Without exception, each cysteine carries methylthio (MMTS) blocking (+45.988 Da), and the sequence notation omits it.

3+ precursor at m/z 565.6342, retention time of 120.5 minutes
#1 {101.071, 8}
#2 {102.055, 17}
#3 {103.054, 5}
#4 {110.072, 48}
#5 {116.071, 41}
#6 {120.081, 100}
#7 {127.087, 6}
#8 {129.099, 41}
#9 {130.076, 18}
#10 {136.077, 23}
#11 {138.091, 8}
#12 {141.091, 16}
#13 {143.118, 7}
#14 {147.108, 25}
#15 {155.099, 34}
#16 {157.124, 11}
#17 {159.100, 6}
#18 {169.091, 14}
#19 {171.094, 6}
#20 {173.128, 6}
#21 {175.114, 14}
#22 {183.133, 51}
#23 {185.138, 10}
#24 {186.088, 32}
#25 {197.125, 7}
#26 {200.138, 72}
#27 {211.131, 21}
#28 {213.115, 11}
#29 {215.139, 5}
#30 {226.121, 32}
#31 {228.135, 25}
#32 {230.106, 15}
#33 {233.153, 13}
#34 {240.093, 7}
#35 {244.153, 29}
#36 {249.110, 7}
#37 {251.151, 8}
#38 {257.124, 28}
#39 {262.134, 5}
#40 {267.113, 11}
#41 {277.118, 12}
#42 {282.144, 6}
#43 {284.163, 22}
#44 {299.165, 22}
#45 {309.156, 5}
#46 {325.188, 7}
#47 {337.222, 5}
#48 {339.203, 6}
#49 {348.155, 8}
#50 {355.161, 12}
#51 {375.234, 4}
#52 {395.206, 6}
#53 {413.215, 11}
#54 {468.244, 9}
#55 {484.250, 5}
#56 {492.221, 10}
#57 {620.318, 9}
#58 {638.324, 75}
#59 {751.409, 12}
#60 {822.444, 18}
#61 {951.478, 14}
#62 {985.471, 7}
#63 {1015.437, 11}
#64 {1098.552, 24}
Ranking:
1. NLANALFEALPQEHK | 99%
Molecular formula: C76H119N21O23; Monoisotopic mass: 1693.8788 Da; Precursor error: +1.2 ppm; Share of listed intensity explained: 45%; Bond coverage: 8 of 14; Protein match: Flavin-dependent thymidylate synthase (thyX, Q9PJ85); Position in protein: 181-195; Neutral mass: 1693.881 Da; Order not shown by the fragments: N1-L2, A3-N4, P11-K15
Fragment annotation: 638.324 y(5), 751.409 y(6), 822.444 y(7), 951.478 y(8), 1098.552 y(9), 228.135 b(2), 413.215 b(4), 484.250 b(5), 262.134 y(4)-H2O++, 620.318 y(5)-H2O, 282.144 b(3)-NH3, 395.206 b(4)-H2O, 200.138 a(2), 257.124 internal-ANA, 339.203 internal-LPQ, 348.155 internal-FEA, 355.161 internal-PQE, 468.244 internal-LPQE, 492.221 internal-PQEH, 101.071 immonium Q, 102.055 immonium E, 110.072 immonium H, 120.081 immonium F

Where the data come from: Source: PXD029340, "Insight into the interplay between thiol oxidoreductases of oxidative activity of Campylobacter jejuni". The specimen is from Campylobacter jejuni subsp. jejuni 81116. Sample details: strain: 81116; genome: CP000814; material: cells; extract: periplasmic proteins (osmotic shock, TCA precipitation); medium: BHI with 5% fetal bovine serum; time: 16-18 h; setting: microaerobic, 37 °C. Enzyme: trypsin. Note that the instrument was Q Exactive.